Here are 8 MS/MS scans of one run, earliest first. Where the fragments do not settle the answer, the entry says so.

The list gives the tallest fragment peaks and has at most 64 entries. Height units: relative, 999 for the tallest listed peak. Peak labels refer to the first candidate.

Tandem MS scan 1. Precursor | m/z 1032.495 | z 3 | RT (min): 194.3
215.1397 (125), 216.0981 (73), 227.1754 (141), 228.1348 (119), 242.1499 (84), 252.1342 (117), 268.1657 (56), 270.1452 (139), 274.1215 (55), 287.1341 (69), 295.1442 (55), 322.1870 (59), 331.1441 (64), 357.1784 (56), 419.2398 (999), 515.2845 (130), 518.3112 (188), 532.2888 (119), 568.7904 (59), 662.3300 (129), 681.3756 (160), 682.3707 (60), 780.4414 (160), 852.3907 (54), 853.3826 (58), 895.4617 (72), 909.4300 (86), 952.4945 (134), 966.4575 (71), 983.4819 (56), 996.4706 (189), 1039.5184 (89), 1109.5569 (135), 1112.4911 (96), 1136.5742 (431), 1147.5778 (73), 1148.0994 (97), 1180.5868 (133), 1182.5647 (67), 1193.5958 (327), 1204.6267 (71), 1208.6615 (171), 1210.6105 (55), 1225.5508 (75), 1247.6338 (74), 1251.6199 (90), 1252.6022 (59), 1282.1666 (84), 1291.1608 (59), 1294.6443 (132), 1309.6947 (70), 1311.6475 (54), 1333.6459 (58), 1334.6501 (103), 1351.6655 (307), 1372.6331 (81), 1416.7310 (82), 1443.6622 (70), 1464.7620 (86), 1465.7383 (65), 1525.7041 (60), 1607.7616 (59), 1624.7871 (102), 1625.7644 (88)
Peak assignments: [(216.0981, "int(GTG)"), (227.1754, "int(LL)"), (242.1499, "int(LQ)"), (274.1215, "int(C(+57.02)L)"), (287.1341, "b3"), (322.1870, "y2"), (331.1441, "int(C(+57.02)LG)"), (419.2398, "y3"), (518.3112, "y4"), (568.7904, "y10++"), (681.3756, "y5"), (780.4414, "y6"), (852.3907, "b8-H2O"), (853.3826, "b8-NH3"), (895.4617, "y7"), (952.4945, "y8"), (966.4575, "b9-NH3"), (983.4819, "b9"), (1039.5184, "y9"), (1136.5742, "y10"), (1182.5647, "b11"), (1193.5958, "y11"), (1251.6199, "b12-H2O"), (1252.6022, "b12-NH3"), (1294.6443, "y12"), (1333.6459, "y13-H2O"), (1334.6501, "y13-NH3"), (1351.6655, "y13"), (1464.7620, "y14"), (1607.7616, "y15-NH3"), (1624.7871, "y15")]
First choice: TANYYGSLLQASTVC(+57.02)LGTGPSGDVYVPFR with an M+2 precursor, probability 70%; TANYYGSLLQ(+0.98)ASTVC(+57.02)LGTGPSGDVYVPFR with an M+1 precursor, probability 20%
The extra dalton could be deamidation or an isotope peak.

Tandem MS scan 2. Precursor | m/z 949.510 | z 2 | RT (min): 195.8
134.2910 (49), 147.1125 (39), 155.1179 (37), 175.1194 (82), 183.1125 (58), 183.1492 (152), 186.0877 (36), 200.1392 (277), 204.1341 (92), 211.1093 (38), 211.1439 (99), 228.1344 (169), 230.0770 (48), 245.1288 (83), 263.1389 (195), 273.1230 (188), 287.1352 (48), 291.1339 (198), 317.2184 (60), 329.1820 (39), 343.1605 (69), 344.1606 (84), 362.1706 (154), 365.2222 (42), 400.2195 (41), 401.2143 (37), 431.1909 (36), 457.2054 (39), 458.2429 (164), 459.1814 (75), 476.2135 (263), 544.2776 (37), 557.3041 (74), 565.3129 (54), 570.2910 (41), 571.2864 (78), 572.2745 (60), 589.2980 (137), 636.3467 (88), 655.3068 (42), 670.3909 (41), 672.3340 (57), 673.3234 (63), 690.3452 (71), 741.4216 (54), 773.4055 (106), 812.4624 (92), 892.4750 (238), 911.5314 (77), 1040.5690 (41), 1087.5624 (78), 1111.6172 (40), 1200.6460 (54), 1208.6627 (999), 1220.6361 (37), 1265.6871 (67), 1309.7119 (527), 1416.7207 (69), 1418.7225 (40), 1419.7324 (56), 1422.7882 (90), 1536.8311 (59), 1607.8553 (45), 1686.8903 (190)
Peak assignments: [(175.1194, "y1"), (186.0877, "int(AN)"), (200.1392, "int(NI-CO)"), (228.1344, "int(NI)"), (263.1389, "a2"), (273.1230, "b2-H2O"), (287.1352, "y2-NH3"), (291.1339, "b2"), (329.1820, "int(NIT)"), (344.1606, "b3-H2O"), (362.1706, "b3"), (400.2195, "int(ANIT)"), (401.2143, "y3"), (476.2135, "b4"), (557.3041, "y5"), (571.2864, "b5-H2O"), (572.2745, "b5-NH3"), (589.2980, "b5"), (670.3909, "y6"), (672.3340, "b6-H2O"), (673.3234, "b6-NH3"), (690.3452, "b6"), (741.4216, "y7"), (812.4624, "y8"), (911.5314, "y9"), (1040.5690, "y10"), (1111.6172, "y11"), (1208.6627, "y12"), (1309.7119, "y13"), (1422.7882, "y14"), (1536.8311, "y15")]
First choice: (+42.01)-TFANITPAEVAALVGPER, probability 65%

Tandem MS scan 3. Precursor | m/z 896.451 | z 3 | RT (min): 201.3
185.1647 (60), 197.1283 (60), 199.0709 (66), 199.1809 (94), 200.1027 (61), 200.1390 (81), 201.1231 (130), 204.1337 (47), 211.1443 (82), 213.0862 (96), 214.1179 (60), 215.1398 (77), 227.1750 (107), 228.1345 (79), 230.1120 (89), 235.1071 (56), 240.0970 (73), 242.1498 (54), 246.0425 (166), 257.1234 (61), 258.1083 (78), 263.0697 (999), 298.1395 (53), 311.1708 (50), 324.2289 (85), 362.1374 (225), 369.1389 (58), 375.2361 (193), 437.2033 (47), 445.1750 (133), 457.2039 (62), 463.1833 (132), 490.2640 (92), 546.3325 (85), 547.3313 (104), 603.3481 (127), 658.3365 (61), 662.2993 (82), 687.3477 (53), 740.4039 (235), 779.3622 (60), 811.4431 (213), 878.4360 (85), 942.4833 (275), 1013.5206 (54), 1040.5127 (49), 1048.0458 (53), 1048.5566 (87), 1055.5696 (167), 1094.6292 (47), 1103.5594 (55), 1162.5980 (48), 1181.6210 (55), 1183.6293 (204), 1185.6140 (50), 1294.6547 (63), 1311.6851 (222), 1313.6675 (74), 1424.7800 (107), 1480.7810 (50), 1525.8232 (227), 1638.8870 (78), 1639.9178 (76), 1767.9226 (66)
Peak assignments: [(197.1283, "int(IT-H2O)"), (199.0709, "b2-CH4SO"), (200.1027, "int(QA)"), (201.1231, "int(VT)"), (215.1398, "int(IT)"), (230.1120, "int(TQ)"), (240.0970, "int(QE-H2O)"), (242.1498, "int(LQ)"), (257.1234, "int(QQ)"), (258.1083, "int(QE)"), (263.0697, "b2"), (298.1395, "b3-CH4SO"), (362.1374, "b3"), (375.2361, "y3"), (445.1750, "b4-H2O"), (457.2039, "int(AQQE)"), (463.1833, "b4"), (490.2640, "y4"), (603.3481, "y5"), (740.4039, "y6"), (811.4431, "y7"), (942.4833, "y8"), (1048.0458, "y18++"), (1048.5566, "y18++ isotope"), (1055.5696, "y9"), (1103.5594, "y19-NH3++"), (1162.5980, "y20++"), (1183.6293, "y10"), (1294.6547, "y11-NH3"), (1311.6851, "y11"), (1424.7800, "y12"), (1525.8232, "y13"), (1638.8870, "y14"), (1767.9226, "y15")]
First choice: DM(+15.99)VTQAQQEITLQQIMAHLDSIR with an M+2 precursor, probability 99%
Share of listed intensity explained: 69%
Residues whose order the peaks leave open: D1-M2, A6-Q8, S21-R23

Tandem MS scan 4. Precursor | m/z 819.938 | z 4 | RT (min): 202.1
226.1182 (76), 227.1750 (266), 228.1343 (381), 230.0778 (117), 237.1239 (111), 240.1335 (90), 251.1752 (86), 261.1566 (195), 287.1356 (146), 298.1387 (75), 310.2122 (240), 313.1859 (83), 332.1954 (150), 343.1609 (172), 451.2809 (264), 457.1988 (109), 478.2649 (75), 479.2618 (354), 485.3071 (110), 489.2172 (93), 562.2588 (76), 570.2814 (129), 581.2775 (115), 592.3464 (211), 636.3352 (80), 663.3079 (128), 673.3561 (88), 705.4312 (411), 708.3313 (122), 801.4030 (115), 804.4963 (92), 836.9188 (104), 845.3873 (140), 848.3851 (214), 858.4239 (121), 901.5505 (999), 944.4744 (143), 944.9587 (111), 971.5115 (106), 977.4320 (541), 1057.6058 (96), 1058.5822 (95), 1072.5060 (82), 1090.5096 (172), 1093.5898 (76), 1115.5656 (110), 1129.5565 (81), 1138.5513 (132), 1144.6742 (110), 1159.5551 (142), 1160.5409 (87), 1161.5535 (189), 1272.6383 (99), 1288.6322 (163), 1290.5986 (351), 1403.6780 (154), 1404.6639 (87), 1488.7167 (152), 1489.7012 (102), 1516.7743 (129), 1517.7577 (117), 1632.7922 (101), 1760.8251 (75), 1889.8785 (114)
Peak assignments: [(227.1750, "int(LL)"), (240.1335, "y4++"), (261.1566, "y2"), (287.1356, "int(TGQ)"), (310.2122, "int(PVL)"), (332.1954, "y3"), (451.2809, "y8++"), (479.2618, "y4"), (489.2172, "b8++"), (562.2588, "b4"), (581.2775, "b10++"), (592.3464, "y5"), (663.3079, "b5"), (705.4312, "y6"), (804.4963, "y7"), (848.3851, "b7"), (901.5505, "y8"), (977.4320, "b8"), (1057.6058, "y19++"), (1072.5060, "b9-H2O"), (1090.5096, "b9"), (1129.5565, "b20-NH3++"), (1144.6742, "y11"), (1161.5535, "b10"), (1290.5986, "b11"), (1403.6780, "b12"), (1516.7743, "b13"), (1760.8251, "b15"), (1889.8785, "b16")]
First choice: RFEETGQELAELLDEEKLSGVPVLIFANK with an M+2 precursor, probability 99%
Share of listed intensity explained: 60%
Residues whose order the peaks leave open: R1-E4, G6-Q7, D14-E15, K17-L18, S19-V21, N28-K29

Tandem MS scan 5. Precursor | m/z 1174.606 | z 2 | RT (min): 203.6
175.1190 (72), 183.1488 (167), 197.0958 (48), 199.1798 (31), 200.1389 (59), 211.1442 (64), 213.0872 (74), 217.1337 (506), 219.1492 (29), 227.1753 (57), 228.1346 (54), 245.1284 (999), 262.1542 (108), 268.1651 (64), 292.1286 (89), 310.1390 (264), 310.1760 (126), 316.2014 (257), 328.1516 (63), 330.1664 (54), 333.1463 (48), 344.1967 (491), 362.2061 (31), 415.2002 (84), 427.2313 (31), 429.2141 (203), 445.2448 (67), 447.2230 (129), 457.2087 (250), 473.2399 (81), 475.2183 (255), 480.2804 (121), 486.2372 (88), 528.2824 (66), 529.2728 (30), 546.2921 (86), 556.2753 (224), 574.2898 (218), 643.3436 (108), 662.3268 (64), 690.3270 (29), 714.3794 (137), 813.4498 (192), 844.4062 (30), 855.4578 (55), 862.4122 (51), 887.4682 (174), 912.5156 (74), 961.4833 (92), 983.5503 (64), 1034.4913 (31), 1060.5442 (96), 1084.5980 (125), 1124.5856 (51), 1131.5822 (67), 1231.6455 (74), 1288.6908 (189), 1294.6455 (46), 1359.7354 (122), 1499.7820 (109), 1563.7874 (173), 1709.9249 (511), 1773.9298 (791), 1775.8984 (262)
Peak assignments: [(213.0872, "b2-H2O"), (268.1651, "int(PIG)"), (292.1286, "int(AYG)"), (310.1390, "b3-H2O"), (310.1760, "y2"), (328.1516, "b3"), (344.1967, "int(PFV)"), (415.2002, "int(PIGM(+15.99))"), (445.2448, "int(TPFV)"), (447.2230, "a4"), (457.2087, "b4-H2O"), (475.2183, "b4"), (480.2804, "y4"), (486.2372, "int(PIGM(+15.99)A)"), (546.2921, "a5"), (556.2753, "b5-H2O"), (574.2898, "b5"), (643.3436, "y5"), (714.3794, "y6"), (813.4498, "y7"), (887.4682, "y17++"), (912.5156, "y8"), (983.5503, "y9"), (1084.5980, "y10"), (1288.6908, "y12"), (1359.7354, "y13"), (1499.7820, "y15-CH4SO"), (1563.7874, "y15"), (1709.9249, "y17-CH4SO"), (1773.9298, "y17")]
First choice: ETPFVPIGM(+15.99)AGFTAVVAYGLYK with an M+1 precursor, probability 99%
Share of listed intensity explained: 58%
Residues whose order the peaks leave open: E1-P3, P6-I7, G8-M9, G11-F12, G19-L20, Y21-K22

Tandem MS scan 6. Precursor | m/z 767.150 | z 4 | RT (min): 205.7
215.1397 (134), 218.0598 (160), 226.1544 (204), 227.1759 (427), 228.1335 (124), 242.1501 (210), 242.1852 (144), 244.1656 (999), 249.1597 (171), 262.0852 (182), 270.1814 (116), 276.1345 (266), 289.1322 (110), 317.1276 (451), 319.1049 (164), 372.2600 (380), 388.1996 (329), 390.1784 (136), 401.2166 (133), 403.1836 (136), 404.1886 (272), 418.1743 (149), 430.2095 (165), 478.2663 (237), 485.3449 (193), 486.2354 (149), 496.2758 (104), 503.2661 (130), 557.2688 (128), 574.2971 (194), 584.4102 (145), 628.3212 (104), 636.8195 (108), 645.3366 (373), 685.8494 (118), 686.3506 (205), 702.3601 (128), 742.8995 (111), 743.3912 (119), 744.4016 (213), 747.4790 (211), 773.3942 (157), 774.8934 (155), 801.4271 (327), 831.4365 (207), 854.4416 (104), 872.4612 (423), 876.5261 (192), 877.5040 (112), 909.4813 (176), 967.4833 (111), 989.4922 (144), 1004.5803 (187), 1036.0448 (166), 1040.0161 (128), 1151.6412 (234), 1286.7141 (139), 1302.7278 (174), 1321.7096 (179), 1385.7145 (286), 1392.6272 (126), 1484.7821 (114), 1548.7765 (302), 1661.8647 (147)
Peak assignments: [(215.1397, "int(LT)"), (218.0598, "int(C(+57.02)G)"), (226.1544, "y2-H2O"), (228.1335, "int(AVG)"), (242.1501, "b3"), (242.1852, "int(LK)"), (244.1656, "y2"), (262.0852, "int(TC(+57.02))"), (270.1814, "int(GVL)"), (276.1345, "int(FQ)"), (317.1276, "int(C(+57.02)GV)"), (319.1049, "int(TC(+57.02)G)"), (372.2600, "y3"), (418.1743, "int(TC(+57.02)GV)"), (430.2095, "int(C(+57.02)GVL)"), (485.3449, "y4"), (557.2688, "b6-NH3"), (574.2971, "b6"), (584.4102, "y5"), (645.3366, "b7"), (744.4016, "b8"), (747.4790, "y6"), (774.8934, "y12++"), (801.4271, "b9"), (831.4365, "y13++"), (854.4416, "b10-H2O"), (872.4612, "b10"), (876.5261, "y7"), (909.4813, "y15++"), (989.4922, "y16++"), (1004.5803, "y8"), (1040.0161, "y17++"), (1151.6412, "y9"), (1321.7096, "y11-CH4SO"), (1385.7145, "y11"), (1484.7821, "y12-CH4SO"), (1548.7765, "y12"), (1661.8647, "y13")]
First choice: VAAQGFAVGALTC(+57.02)GVLYSM(+15.99)FQEYVLKPK with an M+2 precursor, probability 99%
Share of listed intensity explained: 67%
Residues whose order the peaks leave open: V1-A3, Q4-F6, G14-V15, S18-M19, P27-K28

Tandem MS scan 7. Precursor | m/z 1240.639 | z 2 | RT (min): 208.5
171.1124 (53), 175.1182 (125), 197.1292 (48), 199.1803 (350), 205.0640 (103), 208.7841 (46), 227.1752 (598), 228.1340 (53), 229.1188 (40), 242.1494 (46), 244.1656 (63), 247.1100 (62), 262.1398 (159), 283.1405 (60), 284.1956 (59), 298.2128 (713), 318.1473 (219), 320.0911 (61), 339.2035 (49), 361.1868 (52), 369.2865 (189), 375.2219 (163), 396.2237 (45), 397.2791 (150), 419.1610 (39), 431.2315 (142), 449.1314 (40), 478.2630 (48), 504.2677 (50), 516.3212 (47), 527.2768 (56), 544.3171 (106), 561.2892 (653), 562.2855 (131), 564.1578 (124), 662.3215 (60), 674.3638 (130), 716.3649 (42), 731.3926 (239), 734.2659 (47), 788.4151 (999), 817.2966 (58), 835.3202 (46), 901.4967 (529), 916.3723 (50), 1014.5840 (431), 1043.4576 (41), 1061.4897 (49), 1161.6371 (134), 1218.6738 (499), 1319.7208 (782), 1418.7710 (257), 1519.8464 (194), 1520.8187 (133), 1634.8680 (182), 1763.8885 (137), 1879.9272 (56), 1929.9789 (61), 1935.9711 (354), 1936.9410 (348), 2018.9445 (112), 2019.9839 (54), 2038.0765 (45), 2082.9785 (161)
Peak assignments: [(171.1124, "int(AV)"), (199.1803, "a2"), (205.0640, "int(M(+15.99)G)"), (227.1752, "b2"), (228.1340, "int(LGG)"), (229.1188, "int(LD)"), (247.1100, "int(VM(+15.99))"), (262.1398, "y2"), (284.1956, "int(IAV)"), (298.2128, "b3"), (318.1473, "int(AVM(+15.99))"), (320.0911, "int(M(+15.99)GD)"), (369.2865, "a4"), (375.2219, "y3"), (397.2791, "b4"), (419.1610, "int(VM(+15.99)GD)"), (431.2315, "int(IAVM(+15.99))"), (449.1314, "int(M(+15.99)GDE)"), (504.2677, "y4"), (516.3212, "a5"), (544.3171, "b5"), (561.2892, "y5"), (674.3638, "y6"), (716.3649, "b7"), (731.3926, "y7"), (788.4151, "y8"), (901.4967, "y9"), (1014.5840, "y10"), (1043.4576, "b10-H2O"), (1061.4897, "b10"), (1161.6371, "y11"), (1218.6738, "y12"), (1319.7208, "y13"), (1418.7710, "y14"), (1519.8464, "y15"), (1634.8680, "y16"), (1763.8885, "y17"), (1935.9711, "y19"), (2082.9785, "y20")]
First choice: LIAVM(+15.99)GDEDTVTGFLLGGIGELDK with an M+1 precursor, probability 99%
Share of listed intensity explained: 82%
Residues whose order the peaks leave open: G6-D7, D23-K24

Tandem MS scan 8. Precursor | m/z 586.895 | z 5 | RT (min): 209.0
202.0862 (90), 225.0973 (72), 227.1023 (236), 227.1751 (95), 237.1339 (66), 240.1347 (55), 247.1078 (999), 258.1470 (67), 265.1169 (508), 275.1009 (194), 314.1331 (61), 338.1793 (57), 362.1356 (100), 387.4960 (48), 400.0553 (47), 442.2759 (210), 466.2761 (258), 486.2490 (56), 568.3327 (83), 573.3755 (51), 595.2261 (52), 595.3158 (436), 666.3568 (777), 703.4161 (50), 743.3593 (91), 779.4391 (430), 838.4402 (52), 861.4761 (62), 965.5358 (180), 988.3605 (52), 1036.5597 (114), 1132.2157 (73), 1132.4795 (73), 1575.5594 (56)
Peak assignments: [(225.0973, "int(HS)"), (227.1023, "int(PE)"), (237.1339, "int(VH)"), (265.1169, "a2"), (275.1009, "b2-H2O"), (314.1331, "int(SPE)"), (338.1793, "y2"), (362.1356, "b3-H2O"), (466.2761, "y3"), (568.3327, "y10++"), (595.3158, "y4"), (666.3568, "y5"), (779.4391, "y6"), (861.4761, "y7-NH3"), (965.5358, "y8"), (1036.5597, "y9")]
First choice: EYSPEVHSAVDKFM(+15.99)SAVASVLAEKYR with an M+1 precursor, probability 80%

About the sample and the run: The sample analysed here came from Taeniopygia guttata. Recorded for this sample: run type: fraction series; extract: RIPA buffer protein extract, SDS-PAGE in-gel tryptic digest. Digestion: trypsin. Mass spectrometer Q Exactive, fragmentation HCD.